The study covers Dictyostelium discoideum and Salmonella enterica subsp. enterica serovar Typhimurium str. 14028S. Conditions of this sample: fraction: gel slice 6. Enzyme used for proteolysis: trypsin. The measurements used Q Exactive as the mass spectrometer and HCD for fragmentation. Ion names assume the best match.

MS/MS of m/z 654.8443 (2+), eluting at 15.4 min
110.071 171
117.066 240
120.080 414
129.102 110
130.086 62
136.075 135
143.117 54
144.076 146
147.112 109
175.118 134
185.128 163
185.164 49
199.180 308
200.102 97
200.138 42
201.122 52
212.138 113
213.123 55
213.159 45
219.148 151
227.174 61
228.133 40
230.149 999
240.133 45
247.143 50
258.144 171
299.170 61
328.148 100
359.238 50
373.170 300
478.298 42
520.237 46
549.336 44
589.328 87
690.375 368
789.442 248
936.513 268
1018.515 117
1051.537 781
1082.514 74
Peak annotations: y1 +R (175.118), y3 +IA (359.238), y5 +TE (589.328), y6 +T (690.375), y7 +V (789.442), y8 +F (936.513), y9 +D (1051.537), b2 +[Carbamidomethyl]-SI (258.144), b3 +D (373.170), b4 +F (520.237), b2-H2O (240.133), a1 (117.066), a2 (230.149), int(IA) (185.128), int(VT) (201.122), int(FV-CO) (219.148), int(FV) (247.143), imm. F (120.080)
Possible identities:
#1 [Carbamidomethyl]-SIDFVTTEIAR 0.65
#2 anything else 0.35